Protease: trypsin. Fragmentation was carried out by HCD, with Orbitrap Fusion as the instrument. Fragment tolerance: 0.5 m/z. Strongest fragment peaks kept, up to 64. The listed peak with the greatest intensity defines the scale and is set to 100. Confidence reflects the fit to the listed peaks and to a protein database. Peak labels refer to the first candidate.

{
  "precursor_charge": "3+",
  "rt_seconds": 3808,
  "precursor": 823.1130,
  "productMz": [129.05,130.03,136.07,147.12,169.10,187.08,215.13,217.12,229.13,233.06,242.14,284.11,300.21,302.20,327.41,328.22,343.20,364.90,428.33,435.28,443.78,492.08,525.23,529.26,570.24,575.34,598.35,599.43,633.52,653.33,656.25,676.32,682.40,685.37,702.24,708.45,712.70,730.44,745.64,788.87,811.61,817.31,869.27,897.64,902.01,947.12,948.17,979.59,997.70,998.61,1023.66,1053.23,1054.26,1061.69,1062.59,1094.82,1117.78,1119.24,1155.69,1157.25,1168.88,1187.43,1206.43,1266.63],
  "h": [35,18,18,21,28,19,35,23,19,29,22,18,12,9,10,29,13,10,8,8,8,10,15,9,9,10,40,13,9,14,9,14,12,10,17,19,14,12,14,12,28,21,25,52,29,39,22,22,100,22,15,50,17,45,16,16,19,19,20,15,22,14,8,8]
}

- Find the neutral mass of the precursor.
  Applying (m/z − 1.00728) × 3 yields 2466.317 Da.

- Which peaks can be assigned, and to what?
  129.05: y_1-H2O, 147.12: y_1, 215.13: b_2-H2O, 233.06: b_2, 284.11: y_2, 327.41: y_5^2+, 328.22: b_3-H2O, 525.23: y_4, 575.34: b_5, 633.52: y_10^2+, 653.33: y_5, 656.25: b_6-H2O, 811.61: y_13^2+, 817.31: precursor-H2O^3+, 869.27: y_14^2+, 897.64: y_15^2+, 947.12: y_16^2+, 997.70: y_17^2+, 1023.66: y_8, 1061.69: y_18^2+, 1168.88: y_20^2+

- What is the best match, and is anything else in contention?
  MTIQTVGDEKVLEQIEKQLHK
How sure: confident
Competing matches: nothing close